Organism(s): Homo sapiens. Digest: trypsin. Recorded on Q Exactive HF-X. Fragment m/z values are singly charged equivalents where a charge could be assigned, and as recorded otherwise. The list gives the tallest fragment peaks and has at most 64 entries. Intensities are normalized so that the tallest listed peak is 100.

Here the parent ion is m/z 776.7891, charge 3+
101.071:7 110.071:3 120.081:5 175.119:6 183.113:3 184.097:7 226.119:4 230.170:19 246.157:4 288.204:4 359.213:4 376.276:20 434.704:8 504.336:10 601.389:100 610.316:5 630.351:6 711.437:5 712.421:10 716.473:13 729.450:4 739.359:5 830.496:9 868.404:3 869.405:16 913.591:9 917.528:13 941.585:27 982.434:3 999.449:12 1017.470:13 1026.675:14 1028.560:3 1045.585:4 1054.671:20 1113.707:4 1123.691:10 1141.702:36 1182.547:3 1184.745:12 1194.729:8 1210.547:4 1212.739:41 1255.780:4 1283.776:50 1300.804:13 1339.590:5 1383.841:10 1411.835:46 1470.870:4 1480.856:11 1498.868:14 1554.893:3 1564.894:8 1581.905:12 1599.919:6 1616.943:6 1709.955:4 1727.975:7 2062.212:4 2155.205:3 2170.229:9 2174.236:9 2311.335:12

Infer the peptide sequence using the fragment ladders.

Converting the precursor at m/z 776.7891 (3+) to neutral mass gives 2327.345 Da.

Beginning at water plus a proton (19.018), read the y ions from the C-terminus:
y1 376.276: +357.258 = K(+229.16)
y2 504.336: +128.060 = Q
y3 601.389: +97.053 = P
y4 729.450: +128.061 = Q
y5 830.496: +101.046 = T
y6 917.528: +87.032 = S
y7 1045.585: +128.057 = Q
Taking the last y ion from MH+ leaves 1282.77 = a gap of unknown composition

The b series goes from the N-terminus, and its starting value is a proton (1.007):
b1 359.213: +358.206 = E with the terminal +229.16
b2 716.473: +357.260 = K(+229.16)
b4 941.585: +225.112 = a mass that would fit P + Q
b5 1054.671: +113.086 = L/I
b6 1141.702: +87.031 = S
b7 1212.739: +71.037 = A
b8 1283.776: +71.037 = A
b9 1411.835: +128.059 = Q
b10 1498.868: +87.033 = S
b11 1599.919: +101.051 = T
b12 1727.975: +128.056 = Q
How far from the last b ion to MH+ minus water? 582.37 = a gap of unknown composition

What the steps support is [+229.1629]-EK[+229.1629][225.112 Da]LSAAQSTQPQK[+229.1629]; they leave the rest open. Read L as L or I.

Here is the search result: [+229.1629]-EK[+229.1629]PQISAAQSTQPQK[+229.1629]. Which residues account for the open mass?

PQ accounts for the 225.112 gap (calc. 225.111).
The peptide's calculated mass is 2327.342 Da.

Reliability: confident
Assigned peaks:
- 376.276: y1
- 504.336: y2
- 601.389: y3
- 729.450: y4
- 830.496: y5
- 917.528: y6
- 1045.585: y7
- 359.213: b1
- 716.473: b2
- 941.585: b4
- 1054.671: b5
- 1141.702: b6
- 1212.739: b7
- 1283.776: b8
- 1411.835: b9
- 1498.868: b10
- 1599.919: b11
- 1727.975: b12
- 711.437: y4-H2O
- 712.421: y4-NH3
- 1028.560: y7-NH3
- 1123.691: b6-H2O
- 1194.729: b7-H2O
- 1480.856: b10-H2O
- 1581.905: b11-H2O
- 1709.955: b12-H2O
- 913.591: a4
- 1026.675: a5
- 1113.707: a6
- 1184.745: a7
- 1255.780: a8
- 1383.841: a9
- 1470.870: a10
- 226.119: internal PQ
- 101.071: Q immonium
- 230.170: intact tag